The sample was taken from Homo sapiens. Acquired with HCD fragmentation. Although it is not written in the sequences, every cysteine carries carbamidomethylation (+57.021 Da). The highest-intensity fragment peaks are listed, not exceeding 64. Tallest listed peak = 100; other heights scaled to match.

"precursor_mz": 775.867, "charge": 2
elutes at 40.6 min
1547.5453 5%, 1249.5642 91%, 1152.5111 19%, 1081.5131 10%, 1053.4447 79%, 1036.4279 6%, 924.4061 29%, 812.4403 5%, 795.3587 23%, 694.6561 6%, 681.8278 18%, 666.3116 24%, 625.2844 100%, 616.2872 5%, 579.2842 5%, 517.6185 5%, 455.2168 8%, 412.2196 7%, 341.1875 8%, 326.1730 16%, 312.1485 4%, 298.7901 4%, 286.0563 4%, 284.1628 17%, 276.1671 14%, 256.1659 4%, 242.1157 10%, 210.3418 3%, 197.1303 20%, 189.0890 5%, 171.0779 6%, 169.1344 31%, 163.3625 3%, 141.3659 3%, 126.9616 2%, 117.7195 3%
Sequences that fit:
1. STLPVEEESSSETR: very strong
Mods: none | Formula: C62H103N17O29 | Measured neutral mass: 1549.719 Da
Assignments: 169.1344 is int(PV-CO), 171.0779 is b2-H2O+, 189.0890 is b2+, 197.1303 is int(PV), 276.1671 is y2+, 284.1628 is b3-H2O+, 326.1730 is int(PVE), 455.2168 is int(PVEE), 579.2842 is y5+, 616.2872 is y11-H2O++, 625.2844 is y11++, 666.3116 is y6+, 681.8278 is y12++, 795.3587 is y7+, 924.4061 is y8+, 1036.4279 is y9-NH3+, 1053.4447 is y9+, 1152.5111 is y10+, 1249.5642 is y11+